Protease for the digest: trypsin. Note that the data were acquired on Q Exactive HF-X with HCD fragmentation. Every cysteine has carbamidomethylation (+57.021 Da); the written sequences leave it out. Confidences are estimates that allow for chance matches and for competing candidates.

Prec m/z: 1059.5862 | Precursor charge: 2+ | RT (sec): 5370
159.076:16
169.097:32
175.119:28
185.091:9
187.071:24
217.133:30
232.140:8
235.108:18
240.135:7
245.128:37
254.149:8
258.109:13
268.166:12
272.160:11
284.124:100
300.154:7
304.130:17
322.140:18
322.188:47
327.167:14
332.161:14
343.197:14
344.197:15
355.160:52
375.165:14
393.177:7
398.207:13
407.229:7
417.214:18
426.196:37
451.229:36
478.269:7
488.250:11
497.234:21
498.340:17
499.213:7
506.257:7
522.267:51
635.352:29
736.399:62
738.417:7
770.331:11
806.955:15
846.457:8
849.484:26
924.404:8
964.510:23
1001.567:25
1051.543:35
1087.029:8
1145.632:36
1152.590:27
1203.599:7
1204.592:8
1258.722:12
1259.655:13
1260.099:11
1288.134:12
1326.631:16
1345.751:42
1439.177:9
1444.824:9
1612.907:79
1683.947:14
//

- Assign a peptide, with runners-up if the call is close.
  YASIAPAVSLSGPTSFAPLIR (99%)

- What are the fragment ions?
  175.119 -> y(1); 235.108 -> b(2); 240.135 -> internal-APA; 254.149 -> internal-ASI-H2O; 268.166 -> internal-PAV; 272.160 -> internal-ASI; 304.130 -> b(3)-H2O; 322.140 -> b(3); 343.197 -> internal-ASIA; 417.214 -> b(4)-H2O; 478.269 -> a(5); 488.250 -> b(5)-H2O; 498.340 -> y(4); 506.257 -> b(5); 806.955 -> y(16)(2+); 1001.567 -> y(9); 1145.632 -> y(11); 1258.722 -> y(12); 1345.751 -> y(13); 1444.824 -> y(14); 1612.907 -> y(16); 1683.947 -> y(17)

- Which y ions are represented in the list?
  y1, y4, y9, y11, y12, y13, y14, y16 and y17.

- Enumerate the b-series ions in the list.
  b2, b3 and b5.